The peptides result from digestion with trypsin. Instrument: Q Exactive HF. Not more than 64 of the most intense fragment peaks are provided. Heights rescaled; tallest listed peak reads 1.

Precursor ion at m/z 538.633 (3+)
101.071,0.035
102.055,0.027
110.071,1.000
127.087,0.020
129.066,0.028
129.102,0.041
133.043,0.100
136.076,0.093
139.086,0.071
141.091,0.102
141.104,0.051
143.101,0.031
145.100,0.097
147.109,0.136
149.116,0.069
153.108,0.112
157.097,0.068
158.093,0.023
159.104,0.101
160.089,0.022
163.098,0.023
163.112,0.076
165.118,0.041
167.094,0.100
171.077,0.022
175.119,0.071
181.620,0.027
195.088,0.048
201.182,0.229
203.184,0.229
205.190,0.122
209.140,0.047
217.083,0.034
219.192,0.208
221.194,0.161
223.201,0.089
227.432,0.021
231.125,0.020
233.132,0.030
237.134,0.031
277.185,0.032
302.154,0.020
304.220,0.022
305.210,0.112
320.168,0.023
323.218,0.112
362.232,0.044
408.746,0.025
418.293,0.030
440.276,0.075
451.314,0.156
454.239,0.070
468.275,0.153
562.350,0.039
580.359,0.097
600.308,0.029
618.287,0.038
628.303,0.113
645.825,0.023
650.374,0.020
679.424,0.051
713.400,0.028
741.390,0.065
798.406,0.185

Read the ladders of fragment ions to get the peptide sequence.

The precursor, m/z 538.633 with charge state 3+, has neutral mass 1612.877 Da.

y-ion ladder, read starting at the C-terminus, from H2O plus a proton (19.018):
y1 451.314: +432.296 = K(+304.21)
y2 580.359: +129.045 = E
y3 679.424: +99.065 = V
Intact peptide (MH+) less the final y ion: 934.46 = a gap (residues unknown)

b ions read from the N-terminal end; the starting point is a proton (1.007):
b1 468.275: +467.268 = Y with the terminal +304.21
b2 628.303: +160.028 = C(+57.02)
b3 741.390: +113.087 = L/I
b4 798.406: +57.016 = G

Joining the ladders at b 798.406 and y 679.424: 137.06 = H

Record: peptide (+304.21)-YC(+57.02)LGHVEK(+304.21), matched; mass 1612.886 Da, calculated. The ladders do not distinguish L from I.

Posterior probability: 0.99
Interpreted peaks:
102.055,imm E
110.071,imm H
133.043,imm C(cam)
136.076,imm Y
305.210,intact tag
408.746,y4++
440.276,a1+
451.314,y1+
468.275,b1+
562.350,y2-H2O+
580.359,y2+
600.308,a2+
628.303,b2+
679.424,y3+
713.400,a3+
741.390,b3+
798.406,b4+